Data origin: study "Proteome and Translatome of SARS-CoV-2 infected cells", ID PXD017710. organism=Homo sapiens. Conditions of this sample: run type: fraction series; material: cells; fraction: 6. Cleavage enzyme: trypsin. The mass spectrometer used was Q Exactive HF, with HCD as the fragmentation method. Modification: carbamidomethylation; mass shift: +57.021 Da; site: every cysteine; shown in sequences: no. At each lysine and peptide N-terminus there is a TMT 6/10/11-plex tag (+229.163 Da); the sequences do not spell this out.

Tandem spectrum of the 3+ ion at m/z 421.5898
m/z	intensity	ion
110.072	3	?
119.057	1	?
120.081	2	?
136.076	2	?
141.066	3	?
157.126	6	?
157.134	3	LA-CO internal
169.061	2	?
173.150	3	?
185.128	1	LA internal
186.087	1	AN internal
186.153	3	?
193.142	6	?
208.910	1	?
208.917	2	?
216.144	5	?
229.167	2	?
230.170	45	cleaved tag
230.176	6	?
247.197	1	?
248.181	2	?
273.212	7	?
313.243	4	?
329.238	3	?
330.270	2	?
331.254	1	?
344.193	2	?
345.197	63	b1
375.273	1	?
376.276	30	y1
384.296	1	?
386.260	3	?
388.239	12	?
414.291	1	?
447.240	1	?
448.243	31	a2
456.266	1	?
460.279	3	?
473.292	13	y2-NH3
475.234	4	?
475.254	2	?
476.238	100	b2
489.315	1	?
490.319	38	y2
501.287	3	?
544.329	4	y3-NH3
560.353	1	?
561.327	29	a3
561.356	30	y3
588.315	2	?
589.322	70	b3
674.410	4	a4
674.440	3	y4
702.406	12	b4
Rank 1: DMLLANK [near certain, 99%]
Mass error: +0.5 ppm
Explained intensity: 82%
Bond coverage: 6 of 6
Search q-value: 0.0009
Precursor neutral mass: 1261.748 Da
Order not fixed by the main ion series: none